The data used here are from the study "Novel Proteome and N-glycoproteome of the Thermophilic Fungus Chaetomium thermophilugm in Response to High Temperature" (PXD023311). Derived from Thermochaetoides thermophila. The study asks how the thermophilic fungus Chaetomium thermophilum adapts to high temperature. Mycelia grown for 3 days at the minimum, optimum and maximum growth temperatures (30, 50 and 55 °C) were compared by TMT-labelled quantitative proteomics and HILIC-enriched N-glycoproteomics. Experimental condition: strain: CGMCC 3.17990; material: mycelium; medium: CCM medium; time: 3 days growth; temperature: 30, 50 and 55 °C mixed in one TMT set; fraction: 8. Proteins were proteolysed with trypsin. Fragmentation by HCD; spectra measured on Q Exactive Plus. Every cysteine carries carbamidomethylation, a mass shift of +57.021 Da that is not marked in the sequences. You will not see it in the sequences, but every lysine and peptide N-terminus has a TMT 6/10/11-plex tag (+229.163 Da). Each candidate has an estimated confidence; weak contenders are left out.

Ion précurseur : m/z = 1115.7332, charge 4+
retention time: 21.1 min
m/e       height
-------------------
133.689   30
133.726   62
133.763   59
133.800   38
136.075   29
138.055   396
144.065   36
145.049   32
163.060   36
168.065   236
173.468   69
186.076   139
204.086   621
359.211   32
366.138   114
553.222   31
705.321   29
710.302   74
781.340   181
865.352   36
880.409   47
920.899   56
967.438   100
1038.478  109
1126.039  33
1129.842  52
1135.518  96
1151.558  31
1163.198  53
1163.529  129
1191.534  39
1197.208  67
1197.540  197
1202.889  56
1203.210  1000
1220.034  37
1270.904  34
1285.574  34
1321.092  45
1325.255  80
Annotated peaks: 710.302 y5+ | 781.340 y6+ | 880.409 y7+ | 967.438 y8+ | 1038.478 y9+ | 1151.558 y10+ | 359.211 b1+ | 705.321 b3+ | 865.352 b4+ | 920.899 b13++ | 138.055 HexNAc fragment oxonium | 144.065 HexNAc fragment oxonium | 168.065 HexNAc-2H2O oxonium | 186.076 HexNAc-H2O oxonium | 204.086 HexNAc oxonium | 366.138 HexHexNAc oxonium | 1135.518 Y0+++ | 1203.210 Y1+++ | 1270.904 Y2+++ | 136.075 Y immonium
Rank 1: ECWCGNSYAPTREPN[+1054.3700]TTLASVANCNFR with an M+1 precursor
Posterior probability: 90%
Modifications: an N-glycan of composition HexNAc2Hex4 on N15
Elemental formula: C180[13C]4H285N44[15N]O77S3
Theoretical neutral mass: 4457.9036 Da
Share of listed intensity explained: 74%
Bonds covered: 10 of 26
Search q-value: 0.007
Protein match: WSC domain-containing protein (CTHT_0037010, G0S7P0)